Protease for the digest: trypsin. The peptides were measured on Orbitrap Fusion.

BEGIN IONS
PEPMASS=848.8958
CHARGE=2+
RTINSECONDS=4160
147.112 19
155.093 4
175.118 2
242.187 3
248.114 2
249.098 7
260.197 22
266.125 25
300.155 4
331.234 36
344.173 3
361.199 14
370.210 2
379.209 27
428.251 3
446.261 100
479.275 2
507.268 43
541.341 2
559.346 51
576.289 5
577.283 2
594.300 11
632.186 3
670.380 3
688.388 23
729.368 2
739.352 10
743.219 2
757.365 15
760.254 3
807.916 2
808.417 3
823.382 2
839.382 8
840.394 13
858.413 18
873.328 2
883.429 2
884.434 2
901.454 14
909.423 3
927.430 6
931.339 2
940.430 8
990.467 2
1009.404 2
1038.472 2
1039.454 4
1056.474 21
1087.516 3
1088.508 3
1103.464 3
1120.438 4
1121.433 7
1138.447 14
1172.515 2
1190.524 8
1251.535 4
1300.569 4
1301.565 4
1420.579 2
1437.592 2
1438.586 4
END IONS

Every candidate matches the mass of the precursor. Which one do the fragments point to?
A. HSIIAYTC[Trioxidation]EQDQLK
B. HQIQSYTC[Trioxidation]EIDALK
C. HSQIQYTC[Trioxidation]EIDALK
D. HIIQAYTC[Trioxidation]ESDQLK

B, which is HQIQSYTC[Trioxidation]EIDALK.

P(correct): 90%
Annotation: y1 at 147.112, y2-H2O at 242.187, b2-H2O at 248.114, b2-NH3 at 249.098, y2 at 260.197, b2 at 266.125, int(IDA) at 300.155, y3 at 331.234, b3-H2O at 361.199, int(QIQ) at 370.210, b3 at 379.209, y4-H2O at 428.251, y4 at 446.261, a4 at 479.275, b4 at 507.268, y5 at 559.346, b5-H2O at 576.289, b5 at 594.300, y6-H2O at 670.380, y6 at 688.388, a6 at 729.368, b6-H2O at 739.352, b6 at 757.365, y7 at 839.382, b7 at 858.413, y8 at 940.430, b8 at 1009.404, b9-H2O at 1120.438, b9 at 1138.447, y10-H2O at 1172.515, y10 at 1190.524, b10 at 1251.535, y11-H2O at 1300.569, y11-NH3 at 1301.565, b12-NH3 at 1420.579, b12 at 1437.592, b12 isotope at 1438.586